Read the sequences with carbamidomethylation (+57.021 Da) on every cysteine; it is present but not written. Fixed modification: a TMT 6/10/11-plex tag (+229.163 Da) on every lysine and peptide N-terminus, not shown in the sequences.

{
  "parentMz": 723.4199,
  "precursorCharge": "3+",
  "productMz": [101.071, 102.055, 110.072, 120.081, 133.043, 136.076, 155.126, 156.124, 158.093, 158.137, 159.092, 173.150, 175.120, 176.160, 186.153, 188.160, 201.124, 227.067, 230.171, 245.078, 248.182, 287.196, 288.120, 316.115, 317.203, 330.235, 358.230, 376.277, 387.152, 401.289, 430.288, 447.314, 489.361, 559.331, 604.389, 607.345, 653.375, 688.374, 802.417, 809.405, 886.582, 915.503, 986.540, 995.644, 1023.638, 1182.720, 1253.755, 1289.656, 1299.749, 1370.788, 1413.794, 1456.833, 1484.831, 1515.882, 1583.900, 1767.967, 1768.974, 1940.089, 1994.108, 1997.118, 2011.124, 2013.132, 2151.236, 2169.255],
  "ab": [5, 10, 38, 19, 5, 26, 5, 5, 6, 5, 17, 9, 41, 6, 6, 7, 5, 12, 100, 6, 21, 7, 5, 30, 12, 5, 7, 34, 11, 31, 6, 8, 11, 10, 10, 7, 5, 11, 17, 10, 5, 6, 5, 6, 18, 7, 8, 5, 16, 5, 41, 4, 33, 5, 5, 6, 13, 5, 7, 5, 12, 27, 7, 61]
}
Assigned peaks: 175.120: y1, 401.289: y3, 653.375: y5, 1182.720: y8, 1253.755: y9, 317.203: b1, 430.288: b2, 559.331: b3, 688.374: b4, 802.417: b5, 915.503: b6, 986.540: b7, 1515.882: b10, 1767.967: b12, 158.093: y1-NH3, 102.055: immonium E, 110.072: immonium H, 230.171: cleaved tag
Candidates:
1) SLEENLATAKHDLLR (very high)
PTMs: only the fixed ones
Molecular formula: C89[13C]8H164N24[15N]2O29
Mass error: +0.6 ppm
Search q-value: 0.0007
Taxon: Homo sapiens

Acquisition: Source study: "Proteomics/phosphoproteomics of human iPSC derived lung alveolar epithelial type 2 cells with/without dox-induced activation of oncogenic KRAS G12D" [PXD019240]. Sample: Homo sapiens. Proteolysis was carried out with trypsin. Source instrument: Q Exactive HF-X. Multiply charged fragments may be listed at their singly charged m/z, since the data were charge-deconvoluted.